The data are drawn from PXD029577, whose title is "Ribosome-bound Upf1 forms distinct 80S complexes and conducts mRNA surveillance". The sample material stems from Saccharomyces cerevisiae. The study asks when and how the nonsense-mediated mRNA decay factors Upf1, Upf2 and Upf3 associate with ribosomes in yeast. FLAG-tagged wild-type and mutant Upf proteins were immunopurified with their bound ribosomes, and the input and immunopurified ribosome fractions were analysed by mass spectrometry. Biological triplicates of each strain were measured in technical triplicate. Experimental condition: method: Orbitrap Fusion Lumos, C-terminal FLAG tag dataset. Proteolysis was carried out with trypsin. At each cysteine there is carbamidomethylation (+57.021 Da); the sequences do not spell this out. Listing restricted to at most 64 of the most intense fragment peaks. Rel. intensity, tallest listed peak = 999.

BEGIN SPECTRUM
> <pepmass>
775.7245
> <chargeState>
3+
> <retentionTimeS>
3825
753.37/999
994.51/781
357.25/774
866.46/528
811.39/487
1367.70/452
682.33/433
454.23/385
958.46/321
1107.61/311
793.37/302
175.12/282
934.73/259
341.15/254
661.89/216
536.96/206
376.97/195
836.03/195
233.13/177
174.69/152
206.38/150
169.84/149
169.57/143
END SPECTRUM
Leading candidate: ELDPENIFPYIQLACLAYR
Reliability: fairly high
Mods: only the fixed ones | Molecular formula: C107H161N25O31S | Calculated mass: 2324.1511 Da | Intensity explained: 68% | Backbone bonds with an ion: 8 of 18 | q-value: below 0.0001
Ions assigned: {"y_1 +R": 175.12, "y_5": 682.33, "y_6 +A": 753.37, "y_7 +L": 866.46, "y_8 +Q": 994.51, "y_9 +I": 1107.61, "y_11 +PY": 1367.70, "b_7": 811.39, "b_8 +F": 958.46, "b_7-H2O": 793.37, "int. PEN": 341.15, "int. PENI": 454.23}